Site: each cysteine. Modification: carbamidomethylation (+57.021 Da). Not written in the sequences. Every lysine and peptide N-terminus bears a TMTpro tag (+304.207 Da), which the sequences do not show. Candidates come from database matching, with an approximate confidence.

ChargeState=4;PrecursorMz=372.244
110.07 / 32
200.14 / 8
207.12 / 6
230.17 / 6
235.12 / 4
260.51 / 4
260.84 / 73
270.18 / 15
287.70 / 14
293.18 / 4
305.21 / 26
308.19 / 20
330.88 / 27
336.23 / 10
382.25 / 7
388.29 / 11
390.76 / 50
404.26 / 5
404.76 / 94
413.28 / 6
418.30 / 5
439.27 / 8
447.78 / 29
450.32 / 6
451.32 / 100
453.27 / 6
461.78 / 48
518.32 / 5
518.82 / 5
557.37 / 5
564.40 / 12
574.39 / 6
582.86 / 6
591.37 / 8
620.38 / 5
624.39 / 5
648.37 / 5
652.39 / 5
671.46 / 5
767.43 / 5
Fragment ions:
y1: 451.32
y2: 564.40
b1: 418.30
b2 2+: 287.70
b3: 671.46
b3 2+: 336.23
b4 2+: 404.76
b4 3+: 270.18
b5 2+: 461.78
b5 3+: 308.19
b6 2+: 518.32
b2-NH3: 557.37
b5-NH3 2+: 453.27
internal PH-CO: 207.12
internal PH: 235.12
Imm-H: 110.07
intact tag: 305.21
What it could be:
* IRPHNLK: 99%
Molecular formula: C55[13C]14H118N16[15N]4O15
Calculated monoisotopic mass: 1484.9437 Da
Cleavages seen: 6 of 6
From protein: Nucleolar GTP-binding protein 2 (GNL2, Q13823)
Position in protein: 125-131
Protein's organism: Homo sapiens

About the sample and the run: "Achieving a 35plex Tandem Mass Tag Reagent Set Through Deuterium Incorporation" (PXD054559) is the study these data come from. The sample comes from Homo sapiens. The study extends TMTpro isobaric tagging to a 35-plex set by adding deuterium-containing reporter variants, normalising non-deuterated and deuterated channels as separate sub-plexes joined by a bridge channel. The approach was applied to compare protein expression between human cell lines and to a cysteine chemoproteomics experiment for compounds binding Pin1 cysteine-113. The sample: material: cells. Digestion was done with trypsin. MS/MS fragmentation: HCD.